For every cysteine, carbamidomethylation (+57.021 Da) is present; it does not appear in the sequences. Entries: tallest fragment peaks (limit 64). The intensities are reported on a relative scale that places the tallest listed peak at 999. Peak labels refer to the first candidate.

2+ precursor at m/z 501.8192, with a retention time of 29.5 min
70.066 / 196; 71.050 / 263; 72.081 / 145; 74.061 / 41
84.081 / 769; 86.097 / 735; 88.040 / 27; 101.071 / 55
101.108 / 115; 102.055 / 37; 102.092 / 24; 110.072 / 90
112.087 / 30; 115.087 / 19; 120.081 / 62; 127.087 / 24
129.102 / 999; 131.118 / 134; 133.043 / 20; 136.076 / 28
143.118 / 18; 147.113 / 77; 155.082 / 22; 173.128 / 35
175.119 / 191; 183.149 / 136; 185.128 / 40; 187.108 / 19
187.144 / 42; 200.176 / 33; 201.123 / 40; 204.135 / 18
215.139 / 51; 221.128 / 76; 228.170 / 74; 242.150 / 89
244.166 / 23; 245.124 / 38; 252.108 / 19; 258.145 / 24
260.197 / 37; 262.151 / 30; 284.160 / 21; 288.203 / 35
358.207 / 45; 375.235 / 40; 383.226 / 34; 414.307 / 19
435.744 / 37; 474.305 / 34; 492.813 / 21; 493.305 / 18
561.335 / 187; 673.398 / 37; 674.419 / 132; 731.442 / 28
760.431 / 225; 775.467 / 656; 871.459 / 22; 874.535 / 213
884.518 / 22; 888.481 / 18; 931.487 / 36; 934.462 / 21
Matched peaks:
175.119 y1 +R
262.151 y2 +S
375.235 y3 +L
474.305 y4 +V
561.335 y5 +S
674.419 y6 +L
775.467 y7 +T
874.535 y8 +V
228.170 b2 +KV
245.124 y2-17
358.207 y3-17
101.108 a1
200.176 a2
492.813 precursor-18^2+
493.305 precursor-17^2+
72.081 Imm-V
74.061 Imm-T
84.081 Imm-K-17
86.097 Imm-L/I
112.087 Imm-R-17
Peptide call: KVTLSVLSR [0.99]
Modifications: none; Chemical formula: C44H83N13O13; Precursor error: +0.5 ppm; Intensity explained: 52%; Backbone bonds with an ion: 8 of 8; Protein: Pirin (PIR, A0A8C0YXE9); Organism: Canis lupus; Precursor neutral mass: 1001.624 Da; Order taken from the database: none

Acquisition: The biological source of the sample is Canis lupus familiaris. Sample details: strain: adipose-derived mesenchymal stem cells; material: secretome (conditioned culture medium); health: healthy donor; medium: serum-free DMEM low glucose, 48 h; extract: TCA/deoxycholate protein precipitation, trypsin digest. The enzyme used for digestion was trypsin. Instrument: Q Exactive Plus.